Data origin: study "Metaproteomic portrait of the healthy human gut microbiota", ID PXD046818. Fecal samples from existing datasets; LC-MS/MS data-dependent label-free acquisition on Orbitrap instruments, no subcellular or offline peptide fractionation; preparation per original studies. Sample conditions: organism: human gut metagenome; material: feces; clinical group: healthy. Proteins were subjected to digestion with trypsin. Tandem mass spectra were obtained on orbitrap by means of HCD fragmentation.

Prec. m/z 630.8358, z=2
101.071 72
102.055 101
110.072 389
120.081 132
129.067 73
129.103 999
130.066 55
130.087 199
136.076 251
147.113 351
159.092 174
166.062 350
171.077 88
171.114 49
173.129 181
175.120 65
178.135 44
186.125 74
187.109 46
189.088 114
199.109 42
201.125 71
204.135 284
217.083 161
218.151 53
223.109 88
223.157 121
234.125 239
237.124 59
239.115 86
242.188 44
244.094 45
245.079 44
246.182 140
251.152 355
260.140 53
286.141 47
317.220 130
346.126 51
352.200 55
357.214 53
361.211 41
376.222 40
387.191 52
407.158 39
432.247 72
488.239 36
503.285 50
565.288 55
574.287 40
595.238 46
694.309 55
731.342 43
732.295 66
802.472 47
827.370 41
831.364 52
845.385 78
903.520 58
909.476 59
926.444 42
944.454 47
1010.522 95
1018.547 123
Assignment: IHTSYENVLGK, 0.99
Modifications: none; Formula: C56H89N15O18; Calculated monoisotopic mass: 1259.6510 Da; Precursor error: +4.8 ppm; Intensity explained: 53%; Measured neutral mass: 1259.657 Da; Order not shown by the fragments: I1-H2, S4-E6
Ions assigned:
* 102.055 = imm. E
* 110.072 = imm. H
* 129.103 = y1-H2O
* 130.087 = y1-NH3
* 136.076 = imm. Y
* 147.113 = y1
* 186.125 = y2-H2O
* 187.109 = y2-NH3
* 204.135 = y2
* 223.157 = a2
* 251.152 = b2
* 317.220 = y3
* 352.200 = b3
* 407.158 = internal-YEN
* 565.288 = y10-H2O^2+
* 731.342 = b6
* 827.370 = b7-H2O
* 845.385 = b7
* 909.476 = y8
* 926.444 = b8-H2O
* 944.454 = b8
* 1010.522 = y9